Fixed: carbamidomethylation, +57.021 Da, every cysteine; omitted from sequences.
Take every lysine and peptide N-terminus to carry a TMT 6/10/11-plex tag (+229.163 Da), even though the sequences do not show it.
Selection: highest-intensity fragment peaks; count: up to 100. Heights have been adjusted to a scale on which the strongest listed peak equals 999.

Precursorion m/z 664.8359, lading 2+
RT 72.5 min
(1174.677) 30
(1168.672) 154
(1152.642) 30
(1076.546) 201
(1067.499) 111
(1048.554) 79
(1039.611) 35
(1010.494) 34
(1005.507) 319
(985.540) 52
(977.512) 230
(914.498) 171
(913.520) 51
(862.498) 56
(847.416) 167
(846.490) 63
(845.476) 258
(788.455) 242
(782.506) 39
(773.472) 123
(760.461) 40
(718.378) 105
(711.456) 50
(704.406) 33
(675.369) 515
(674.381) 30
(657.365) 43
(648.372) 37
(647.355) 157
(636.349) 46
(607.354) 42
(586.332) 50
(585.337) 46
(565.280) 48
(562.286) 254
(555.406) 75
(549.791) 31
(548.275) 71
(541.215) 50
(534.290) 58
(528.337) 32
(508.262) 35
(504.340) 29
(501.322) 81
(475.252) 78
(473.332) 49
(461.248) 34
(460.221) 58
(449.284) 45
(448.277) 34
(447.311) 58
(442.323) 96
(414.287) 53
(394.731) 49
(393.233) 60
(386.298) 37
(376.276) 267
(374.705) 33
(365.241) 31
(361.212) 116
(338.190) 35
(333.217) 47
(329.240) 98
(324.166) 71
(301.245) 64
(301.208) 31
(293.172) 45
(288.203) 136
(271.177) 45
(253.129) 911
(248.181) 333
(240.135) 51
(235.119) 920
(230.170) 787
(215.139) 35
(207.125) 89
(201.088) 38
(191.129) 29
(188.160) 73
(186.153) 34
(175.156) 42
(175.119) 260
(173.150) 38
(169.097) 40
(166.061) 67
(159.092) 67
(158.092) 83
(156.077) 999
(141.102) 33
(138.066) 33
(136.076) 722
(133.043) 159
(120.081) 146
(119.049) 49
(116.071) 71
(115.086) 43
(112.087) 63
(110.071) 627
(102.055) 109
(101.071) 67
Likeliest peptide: MNSLLGCAPH
Assignment confidence: firm, 99%
PTMs: only the fixed ones
Theoretical neutral mass: 1327.6580 Da
Precursor mass error: -0.5 ppm
Taxon: Bos taurus
Order taken from the database: none
Assignments:
ion	m/z
y1	156.077
y2-H2O	235.119
y2	253.129
tag ion	230.170
H immonium	110.071
b4	675.369
b7	1005.507
b6	845.476
b3	562.286
b5	788.455
a7	977.512
b8	1076.546
C(cam) immonium	133.043
b1	361.212
a8	1048.554
b2	475.252
y3	324.166
a3	534.290
y5	541.215
a1	333.217
b4-H2O	657.365
a5	760.461
y1-H2O	138.066

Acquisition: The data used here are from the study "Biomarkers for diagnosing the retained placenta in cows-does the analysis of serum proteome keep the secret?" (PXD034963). The specimen is from Bos taurus. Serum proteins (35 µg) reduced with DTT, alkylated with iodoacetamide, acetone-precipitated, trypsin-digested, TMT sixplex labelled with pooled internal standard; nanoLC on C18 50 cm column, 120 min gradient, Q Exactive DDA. Sample details: material: serum; time: 12-24 h after calving; mixed groups: retained placenta and physiologic puerperium samples plus pooled internal standard. The protein sample was treated with trypsin for digestion. The experiment used Q Exactive as its mass spectrometer.